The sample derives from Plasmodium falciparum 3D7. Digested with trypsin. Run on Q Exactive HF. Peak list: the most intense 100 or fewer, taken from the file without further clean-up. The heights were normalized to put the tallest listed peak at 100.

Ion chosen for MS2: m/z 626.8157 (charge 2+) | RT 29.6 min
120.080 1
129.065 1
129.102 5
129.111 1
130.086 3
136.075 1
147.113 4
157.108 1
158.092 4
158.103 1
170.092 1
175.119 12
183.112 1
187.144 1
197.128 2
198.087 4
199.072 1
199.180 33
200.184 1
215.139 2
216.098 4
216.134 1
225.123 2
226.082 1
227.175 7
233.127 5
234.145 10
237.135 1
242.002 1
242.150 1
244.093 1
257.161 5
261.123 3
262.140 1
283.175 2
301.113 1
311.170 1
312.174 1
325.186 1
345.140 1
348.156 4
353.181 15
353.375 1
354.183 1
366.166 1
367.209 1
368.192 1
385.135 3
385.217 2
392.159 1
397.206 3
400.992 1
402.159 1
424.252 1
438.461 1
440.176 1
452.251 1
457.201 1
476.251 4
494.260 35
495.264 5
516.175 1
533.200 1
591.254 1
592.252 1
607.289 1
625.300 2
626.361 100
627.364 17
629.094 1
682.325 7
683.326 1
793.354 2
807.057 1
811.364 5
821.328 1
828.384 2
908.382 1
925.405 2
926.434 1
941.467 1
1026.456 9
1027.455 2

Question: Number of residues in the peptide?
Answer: 11 amino acid residues.

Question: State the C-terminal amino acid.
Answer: K, that is, lysine.

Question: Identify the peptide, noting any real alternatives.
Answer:
#1 IITNEGMPYSK: near certain, 99%

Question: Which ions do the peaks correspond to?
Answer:
mz,ion
129.102,y1-H2O
130.086,y1-NH3
136.075,immonium Y
147.113,y1
187.144,IT-CO internal
197.128,IT-H2O internal
198.087,TN-H2O internal
199.180,a2
200.184,a2 M+1
215.139,IT internal
216.098,TN internal
216.134,y2-H2O
226.082,NE-H2O internal
227.175,b2
233.127,PY-CO internal
234.145,y2
244.093,NE internal
261.123,PY internal
301.113,NEG internal
345.140,TNE internal
348.156,PYS internal
397.206,y3
402.159,TNEG internal
424.252,b4-H2O
476.251,y4-H2O
494.260,y4
495.264,y4 M+1
607.289,y5-H2O
682.325,y6
683.326,y6 M+1
793.354,y7-H2O
811.364,y7
908.382,y8-NH3
925.405,y8
1026.456,y9
1027.455,y9 M+1

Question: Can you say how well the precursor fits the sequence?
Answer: The theoretical value, m/z 626.8157, yields a relative error of -0.1 ppm.

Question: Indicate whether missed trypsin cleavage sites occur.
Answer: No site was missed.

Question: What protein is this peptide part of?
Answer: Heat shock protein 40, type II (PF3D7_0501100.1, Q8I489), residues 356 to 366; it is shared, with other genes numbering 1.

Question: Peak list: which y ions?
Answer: y1, y2, y3, y4, y6, y7, y8 and y9.